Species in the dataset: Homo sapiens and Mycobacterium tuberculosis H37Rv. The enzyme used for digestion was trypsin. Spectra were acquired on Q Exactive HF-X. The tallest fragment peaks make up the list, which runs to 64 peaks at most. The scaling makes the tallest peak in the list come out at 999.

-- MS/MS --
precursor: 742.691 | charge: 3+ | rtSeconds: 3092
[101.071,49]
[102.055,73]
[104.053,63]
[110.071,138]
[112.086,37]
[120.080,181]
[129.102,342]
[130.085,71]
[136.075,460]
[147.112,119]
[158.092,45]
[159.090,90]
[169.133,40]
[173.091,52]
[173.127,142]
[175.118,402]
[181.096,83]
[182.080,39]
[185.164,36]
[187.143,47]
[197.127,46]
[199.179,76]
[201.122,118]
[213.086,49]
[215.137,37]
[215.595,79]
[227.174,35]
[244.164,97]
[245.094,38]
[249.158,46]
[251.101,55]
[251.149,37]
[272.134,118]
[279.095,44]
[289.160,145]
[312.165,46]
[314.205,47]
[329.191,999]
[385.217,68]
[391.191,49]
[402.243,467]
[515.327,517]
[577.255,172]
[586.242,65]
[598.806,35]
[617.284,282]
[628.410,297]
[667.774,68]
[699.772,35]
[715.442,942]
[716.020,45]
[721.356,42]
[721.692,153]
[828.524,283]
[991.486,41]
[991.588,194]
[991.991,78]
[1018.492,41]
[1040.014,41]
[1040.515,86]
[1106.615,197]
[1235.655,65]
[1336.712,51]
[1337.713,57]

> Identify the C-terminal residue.
Residue: arginine (R).

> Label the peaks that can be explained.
[(715.442, "y6"), (515.327, "y4"), (402.243, "y3"), (136.075, "imm Y"), (175.118, "y1"), (628.410, "y5"), (828.524, "y7"), (1106.615, "y9"), (991.588, "y8"), (289.160, "y2"), (173.127, "internal LS-CO"), (201.122, "internal LS"), (272.134, "y2-NH3"), (199.179, "internal LI-CO"), (102.055, "a1"), (385.217, "y3-NH3"), (1235.655, "y10"), (104.053, "imm M"), (1337.713, "y11 isotope"), (251.101, "internal DY-CO"), (1336.712, "y11"), (314.205, "internal LSL"), (158.092, "y1-NH3"), (279.095, "internal DY"), (112.086, "imm R-NH3"), (227.174, "internal LI")]

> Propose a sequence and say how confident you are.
{"ESERMPC[Carbamidomethyl]TEDYLSLILNR": 0.99}

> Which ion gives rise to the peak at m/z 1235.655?
For m/z 1235.655, the assignment is y10: the last 10 residues (EDYLSLILNR), charge 1+.

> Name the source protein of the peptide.
Albumin (ALB, P02769, Bos taurus), residues 465 to 482.

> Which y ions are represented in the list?
y1, y2, y3, y4, y5, y6, y7, y8, y9, y10 and y11.